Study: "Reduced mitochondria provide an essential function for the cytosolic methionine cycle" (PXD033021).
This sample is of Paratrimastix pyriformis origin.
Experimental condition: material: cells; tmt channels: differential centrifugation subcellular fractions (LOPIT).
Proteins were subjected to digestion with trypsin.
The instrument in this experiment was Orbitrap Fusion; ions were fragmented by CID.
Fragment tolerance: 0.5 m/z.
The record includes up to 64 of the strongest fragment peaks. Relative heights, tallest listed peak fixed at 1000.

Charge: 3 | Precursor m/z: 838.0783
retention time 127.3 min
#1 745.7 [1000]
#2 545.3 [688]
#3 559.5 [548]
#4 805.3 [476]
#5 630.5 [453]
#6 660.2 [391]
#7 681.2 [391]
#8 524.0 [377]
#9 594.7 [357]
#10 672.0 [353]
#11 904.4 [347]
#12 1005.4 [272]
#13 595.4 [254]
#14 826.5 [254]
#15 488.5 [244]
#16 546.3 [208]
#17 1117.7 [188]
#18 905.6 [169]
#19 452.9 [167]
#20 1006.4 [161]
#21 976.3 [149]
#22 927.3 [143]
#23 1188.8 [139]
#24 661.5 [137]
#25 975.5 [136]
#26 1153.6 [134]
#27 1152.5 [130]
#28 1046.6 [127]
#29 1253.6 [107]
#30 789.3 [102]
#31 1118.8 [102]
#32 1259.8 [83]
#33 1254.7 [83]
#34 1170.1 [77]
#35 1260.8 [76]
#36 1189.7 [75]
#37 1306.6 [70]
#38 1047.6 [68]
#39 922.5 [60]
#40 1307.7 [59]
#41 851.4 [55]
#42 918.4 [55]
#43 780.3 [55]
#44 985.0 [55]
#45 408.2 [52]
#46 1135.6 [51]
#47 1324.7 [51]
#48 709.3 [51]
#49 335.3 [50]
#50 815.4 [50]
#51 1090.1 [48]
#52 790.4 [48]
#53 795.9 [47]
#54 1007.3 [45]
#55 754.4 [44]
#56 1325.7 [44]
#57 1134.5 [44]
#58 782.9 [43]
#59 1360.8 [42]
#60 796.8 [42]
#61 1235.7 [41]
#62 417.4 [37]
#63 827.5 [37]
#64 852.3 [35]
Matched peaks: y2+ 335.3; y4+ 545.3; y5+ 660.2; y6+ 789.3; y8+ 1005.4; y9+ 1152.5; y10+ 1253.6; y11+ 1324.7; b9++ 488.5; b10+ 1046.6; b10++ 524.0; b11+ 1117.7; b11++ 559.5; b12+ 1188.8; b12++ 594.7; b13+ 1259.8; b13++ 630.5; b14+ 1360.8; b14++ 681.2; b15++ 754.4; b18++ 927.3; y9-H2O+ 1134.5; b7-H2O+ 815.4; b14-H2O++ 672.0; b15-H2O++ 745.7; y7++ or b8++ 452.9; y15++ or b16++ 805.3; b8+ or y7+ 904.4; b9+ or b19-H2O++ 975.5; y6+ M+1 790.4; y8+ M+1 1006.4; b10+ M+1 1047.6; b11+ M+1 1118.8; b12+ M+1 1189.7; y10+ M+1 1254.7; b13+ M+1 1260.8; y11+ M+1 1325.7
Call: [TMT6plex]-TATATSAAAAAAATFTDEDPLC[Carbamidomethyl]R [99%]
Modified residues: a TMT 6/10/11-plex tag on the N-terminus and carbamidomethylation on C22
Elemental formula: C102[13C]4H171N28[15N]O39S
Monoisotopic mass: 2511.2114 Da
Cleavages seen: 11 of 22
Protein: Ankyrin repeat protein (PAPYR_10338, A0ABQ8U654)
Observed mass: 2511.213 Da
Order not fixed by the main ion series: T1-A9, T16-D17, P20-L21, C22-R23